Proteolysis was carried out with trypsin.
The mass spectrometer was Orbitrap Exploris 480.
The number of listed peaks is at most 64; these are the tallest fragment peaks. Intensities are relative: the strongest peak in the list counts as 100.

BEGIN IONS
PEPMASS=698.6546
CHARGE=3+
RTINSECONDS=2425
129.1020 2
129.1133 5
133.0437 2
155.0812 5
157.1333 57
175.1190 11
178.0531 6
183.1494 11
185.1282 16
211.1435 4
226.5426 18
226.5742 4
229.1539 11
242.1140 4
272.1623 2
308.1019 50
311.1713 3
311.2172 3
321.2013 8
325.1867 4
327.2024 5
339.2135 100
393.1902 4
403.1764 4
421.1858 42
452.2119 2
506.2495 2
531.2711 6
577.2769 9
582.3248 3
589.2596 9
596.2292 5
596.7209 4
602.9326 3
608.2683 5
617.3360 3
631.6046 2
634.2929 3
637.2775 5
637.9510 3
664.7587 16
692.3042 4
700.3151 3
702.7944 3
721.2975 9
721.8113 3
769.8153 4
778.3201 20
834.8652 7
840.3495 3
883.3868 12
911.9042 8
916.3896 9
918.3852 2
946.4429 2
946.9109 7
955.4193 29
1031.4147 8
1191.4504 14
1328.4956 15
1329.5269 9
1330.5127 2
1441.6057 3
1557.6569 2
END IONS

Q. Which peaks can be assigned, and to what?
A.
129.1133	imm(R)
133.0437	imm(C(cam))
155.0812	int(GP)
157.1333	a2
175.1190	y1
183.1494	int(PI-CO)
185.1282	b2
211.1435	int(PI)
242.1140	int(SGP)
272.1623	b3
311.1713	b4-H2O
325.1867	int(PIN)
577.2769	y5
596.2292	y10^2+
608.2683	y16^3+
637.2775	y17^3+
664.7587	y11^2+
692.3042	y6
721.2975	y12^2+
769.8153	y13-NH3^2+
778.3201	y13^2+
834.8652	y14^2+
883.3868	y15^2+
911.9042	y16^2+
916.3896	y8
946.9109	y17-NH3^2+
955.4193	y17^2+
1031.4147	y9
1191.4504	y10
1328.4956	y11
1441.6057	y12

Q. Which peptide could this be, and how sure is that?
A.
1. ALSGPINIHC(cam)DHSDAMAER (99%)